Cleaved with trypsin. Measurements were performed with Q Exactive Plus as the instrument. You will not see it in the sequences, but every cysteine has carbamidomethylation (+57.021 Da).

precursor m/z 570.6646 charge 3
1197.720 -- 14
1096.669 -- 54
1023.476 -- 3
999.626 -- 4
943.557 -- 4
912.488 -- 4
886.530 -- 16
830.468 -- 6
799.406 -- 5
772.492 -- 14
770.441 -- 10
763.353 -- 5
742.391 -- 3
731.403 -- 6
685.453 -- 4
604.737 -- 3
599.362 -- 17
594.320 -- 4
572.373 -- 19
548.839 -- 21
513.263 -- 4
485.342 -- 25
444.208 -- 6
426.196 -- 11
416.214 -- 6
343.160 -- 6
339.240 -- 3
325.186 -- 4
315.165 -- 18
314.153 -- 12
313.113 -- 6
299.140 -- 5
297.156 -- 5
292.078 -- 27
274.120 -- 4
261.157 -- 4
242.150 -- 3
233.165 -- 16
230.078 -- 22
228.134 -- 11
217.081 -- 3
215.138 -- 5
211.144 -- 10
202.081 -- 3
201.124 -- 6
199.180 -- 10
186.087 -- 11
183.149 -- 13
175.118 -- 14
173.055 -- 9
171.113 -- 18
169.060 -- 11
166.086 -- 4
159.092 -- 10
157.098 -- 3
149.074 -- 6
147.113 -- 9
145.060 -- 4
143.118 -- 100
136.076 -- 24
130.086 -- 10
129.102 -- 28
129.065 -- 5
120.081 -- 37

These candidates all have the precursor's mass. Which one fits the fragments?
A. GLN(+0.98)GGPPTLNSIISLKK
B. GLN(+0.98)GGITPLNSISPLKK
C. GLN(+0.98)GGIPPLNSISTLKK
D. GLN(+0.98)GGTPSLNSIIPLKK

B, GLN(+0.98)GGITPLNSISPLKK.

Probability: 95%
Fragment matches: 147.113 is y1; 485.342 is y4; 572.373 is y5; 685.453 is y6; 772.492 is y7; 886.530 is y8; 999.626 is y9; 1096.669 is y10; 548.839 is y10^2; 1197.720 is y11; 599.362 is y11^2; 770.441 is y15^2; 171.113 is b2; 343.160 is b4; 513.263 is b6; 129.102 is y1-H2O; 130.086 is y1-NH3; 143.118 is a2; 315.165 is a4; 145.060 is internal N(+0.98)G-CO; 173.055 is internal N(+0.98)G; 183.149 is internal PL-CO; 201.124 is internal SI; 202.081 is internal NS; 211.144 is internal PL; 215.138 is internal IT; 228.134 is internal LN; 230.078 is internal N(+0.98)GG; 325.186 is internal PLN; 339.240 is internal PLK